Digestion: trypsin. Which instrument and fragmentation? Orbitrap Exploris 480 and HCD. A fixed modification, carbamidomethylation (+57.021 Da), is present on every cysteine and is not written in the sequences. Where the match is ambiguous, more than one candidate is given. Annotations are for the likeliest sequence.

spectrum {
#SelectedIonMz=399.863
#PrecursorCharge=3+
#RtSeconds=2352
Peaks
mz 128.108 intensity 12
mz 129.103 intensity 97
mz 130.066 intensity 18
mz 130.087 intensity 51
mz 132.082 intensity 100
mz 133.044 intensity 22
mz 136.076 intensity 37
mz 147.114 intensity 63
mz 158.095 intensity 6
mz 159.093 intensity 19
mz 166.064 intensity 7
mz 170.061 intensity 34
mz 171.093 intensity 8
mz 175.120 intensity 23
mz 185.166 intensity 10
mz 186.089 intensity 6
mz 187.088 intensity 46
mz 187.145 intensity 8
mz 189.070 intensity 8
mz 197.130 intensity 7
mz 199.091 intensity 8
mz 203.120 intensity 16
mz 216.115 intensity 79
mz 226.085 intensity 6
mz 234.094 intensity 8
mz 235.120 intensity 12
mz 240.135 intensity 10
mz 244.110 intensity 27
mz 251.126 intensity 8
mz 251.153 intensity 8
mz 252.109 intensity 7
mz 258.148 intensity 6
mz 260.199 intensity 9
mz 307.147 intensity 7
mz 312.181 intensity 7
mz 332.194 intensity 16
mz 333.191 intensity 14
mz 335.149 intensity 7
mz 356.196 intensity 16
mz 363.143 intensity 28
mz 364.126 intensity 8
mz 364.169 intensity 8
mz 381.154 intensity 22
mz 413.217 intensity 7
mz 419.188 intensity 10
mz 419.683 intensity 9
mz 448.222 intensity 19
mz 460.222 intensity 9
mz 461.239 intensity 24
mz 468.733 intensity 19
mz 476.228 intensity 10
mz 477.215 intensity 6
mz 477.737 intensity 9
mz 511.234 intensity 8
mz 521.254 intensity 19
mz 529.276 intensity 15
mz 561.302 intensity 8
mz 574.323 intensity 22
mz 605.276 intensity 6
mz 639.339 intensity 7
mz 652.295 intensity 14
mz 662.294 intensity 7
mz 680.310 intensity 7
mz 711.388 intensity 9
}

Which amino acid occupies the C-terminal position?
Lysine, symbol K.

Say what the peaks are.
129.103	y1-18
130.087	y1-17
147.114	y1
159.093	imm(W)
216.115	a2
244.110	b2
258.148	y2-17
332.194	y3
356.196	y6^2+
363.143	internal ENH-18
381.154	internal ENH
413.217	y7^2+
461.239	y4
468.733	y8-18^2+
477.737	y8^2+
574.323	y5
711.388	y6

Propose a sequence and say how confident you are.
- GWENHIEGQK [0.99]

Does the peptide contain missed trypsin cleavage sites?
It has none.

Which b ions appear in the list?
b2.

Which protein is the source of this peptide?
Dynein heavy chain, cytoplasmic (A0A8R2M4E9), residues 667 to 676; it is shared, with other genes numbering 4.

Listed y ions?
y1, y3, y4, y5, y6, y7 and y8.